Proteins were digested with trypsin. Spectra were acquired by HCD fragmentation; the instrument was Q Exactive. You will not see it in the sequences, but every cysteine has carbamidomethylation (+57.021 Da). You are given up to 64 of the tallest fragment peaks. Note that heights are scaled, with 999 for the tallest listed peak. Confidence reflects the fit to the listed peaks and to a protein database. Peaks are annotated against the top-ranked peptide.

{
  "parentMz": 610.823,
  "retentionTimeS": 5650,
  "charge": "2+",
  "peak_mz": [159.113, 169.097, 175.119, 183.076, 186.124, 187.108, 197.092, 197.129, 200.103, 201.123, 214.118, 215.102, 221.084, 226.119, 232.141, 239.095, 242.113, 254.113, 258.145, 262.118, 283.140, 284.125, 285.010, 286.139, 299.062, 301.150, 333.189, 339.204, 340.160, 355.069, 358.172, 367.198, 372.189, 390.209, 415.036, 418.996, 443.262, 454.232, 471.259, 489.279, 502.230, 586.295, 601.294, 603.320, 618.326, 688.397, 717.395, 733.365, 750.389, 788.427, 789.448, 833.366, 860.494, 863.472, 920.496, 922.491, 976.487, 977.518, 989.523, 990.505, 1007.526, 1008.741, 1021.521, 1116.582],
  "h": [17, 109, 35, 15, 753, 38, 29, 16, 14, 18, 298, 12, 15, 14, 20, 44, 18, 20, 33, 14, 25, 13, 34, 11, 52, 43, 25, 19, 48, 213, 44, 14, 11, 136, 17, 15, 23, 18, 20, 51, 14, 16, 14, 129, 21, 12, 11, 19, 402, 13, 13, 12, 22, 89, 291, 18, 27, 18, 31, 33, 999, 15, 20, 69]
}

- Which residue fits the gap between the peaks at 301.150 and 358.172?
  A difference of 57.022 is observed; it matches glycine (G), residue mass 57.021.

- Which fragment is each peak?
  159.113 VS-28 internal | 169.097 VS-18 internal | 175.119 y1 | 186.124 a2 | 187.108 VS internal | 197.092 b2-17 | 214.118 b2 | 232.141 y2 | 258.145 SGI internal | 262.118 FN internal | 283.140 b3-18 | 284.125 b3-17 | 301.150 b3 | 333.189 y3 | 340.160 b4-18 | 358.172 b4 | 372.189 NVGT internal | 390.209 y4 | 443.262 a5 | 454.232 b5-17 | 471.259 b5 | 489.279 y5 | 586.295 y6-17 | 601.294 b6-17 | 603.320 y6 | 618.326 b6 | 733.365 y7-17 | 750.389 y7 | 863.472 y8 | 920.496 y9 | 990.505 y10-17 | 1007.526 y10

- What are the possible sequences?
  NVSGIFNVGTGR - 99%

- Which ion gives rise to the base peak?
  At m/z 1007.526: y10, corresponding to the last 10 residues (SGIFNVGTGR), charge 1+.